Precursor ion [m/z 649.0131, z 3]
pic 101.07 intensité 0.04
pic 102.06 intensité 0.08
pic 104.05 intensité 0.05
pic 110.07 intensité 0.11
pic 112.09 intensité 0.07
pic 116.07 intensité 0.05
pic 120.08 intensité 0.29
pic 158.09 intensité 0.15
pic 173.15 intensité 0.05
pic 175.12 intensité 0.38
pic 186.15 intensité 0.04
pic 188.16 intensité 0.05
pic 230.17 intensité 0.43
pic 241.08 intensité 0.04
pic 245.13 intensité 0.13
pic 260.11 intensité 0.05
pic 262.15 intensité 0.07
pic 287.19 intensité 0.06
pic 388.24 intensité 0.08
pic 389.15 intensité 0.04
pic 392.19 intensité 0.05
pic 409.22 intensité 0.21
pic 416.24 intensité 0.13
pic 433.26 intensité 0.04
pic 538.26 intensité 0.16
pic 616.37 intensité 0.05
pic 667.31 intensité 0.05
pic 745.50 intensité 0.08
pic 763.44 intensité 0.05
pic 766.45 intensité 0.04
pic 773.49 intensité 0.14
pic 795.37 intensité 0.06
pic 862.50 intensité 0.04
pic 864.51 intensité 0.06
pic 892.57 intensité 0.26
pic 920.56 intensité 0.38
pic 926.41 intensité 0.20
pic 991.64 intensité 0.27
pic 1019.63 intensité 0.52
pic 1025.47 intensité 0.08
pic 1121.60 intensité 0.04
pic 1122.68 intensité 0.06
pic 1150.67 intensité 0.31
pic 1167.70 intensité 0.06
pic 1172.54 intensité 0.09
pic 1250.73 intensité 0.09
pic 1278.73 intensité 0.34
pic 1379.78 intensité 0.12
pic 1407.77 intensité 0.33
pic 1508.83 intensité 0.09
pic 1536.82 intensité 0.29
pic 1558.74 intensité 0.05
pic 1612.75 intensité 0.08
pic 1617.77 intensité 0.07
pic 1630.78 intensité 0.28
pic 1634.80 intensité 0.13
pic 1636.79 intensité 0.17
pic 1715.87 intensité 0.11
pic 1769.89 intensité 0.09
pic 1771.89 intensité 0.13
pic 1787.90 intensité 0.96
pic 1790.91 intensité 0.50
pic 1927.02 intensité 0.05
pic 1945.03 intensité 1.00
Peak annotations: 101.07 = Imm-Q; 102.06 = Imm-E; 104.05 = Imm-M; 112.09 = Imm-R-NH3; 120.08 = Imm-F; 158.09 = y1-NH3+; 175.12 = y1+; 230.17 = cleaved tag; 245.13 = y2-NH3+; 260.11 = MQ internal; 262.15 = y2+; 287.19 = b1+; 388.24 = a2+; 389.15 = MQE internal; 392.19 = y3-NH3+; 409.22 = y3+; 416.24 = b2+; 538.26 = y4+; 667.31 = y5+; 745.50 = a3+; 773.49 = b3+; 795.37 = y6+; 892.57 = a4+; 920.56 = b4+; 926.41 = y7+; 991.64 = a5+; 1019.63 = b5+; 1025.47 = y8+; 1122.68 = a6+; 1150.67 = b6+; 1172.54 = y9+; 1250.73 = a7+; 1278.73 = b7+; 1379.78 = a8+; 1407.77 = b8+; 1508.83 = a9+; 1536.82 = b9+; 1945.03 = precursor+
Match: [TMT6plex]-GEK[TMT6plex]FVMQEEFSR
Conf.: 0.99
Other possibilities: -
Mods: a TMT 6/10/11-plex tag on the N-terminus and a TMT 6/10/11-plex tag on K3
Theoretical neutral mass: 1944.0181 Da
Precursor error: -0.3 ppm
Intensity explained: 68%
Bond coverage: 11 of 11
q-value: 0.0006
Order taken from the database: none

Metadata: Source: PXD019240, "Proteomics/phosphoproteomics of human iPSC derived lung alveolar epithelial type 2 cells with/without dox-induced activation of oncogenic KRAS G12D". The origin of the sample is Homo sapiens. Conditions of this sample: strain: iPSC line with NKX2-1 GFP and SFTPC tdTomato reporters; material: iPSC-derived alveolar epithelial type 2 cells; genotype: doxycycline-inducible KRAS G12D in AAVS1; extract: whole proteome; tmt mix: doxycycline vs vehicle. Protease: trypsin. Spectra were acquired on Q Exactive HF-X. Charge deconvolution was applied to those fragments whose charge was readable.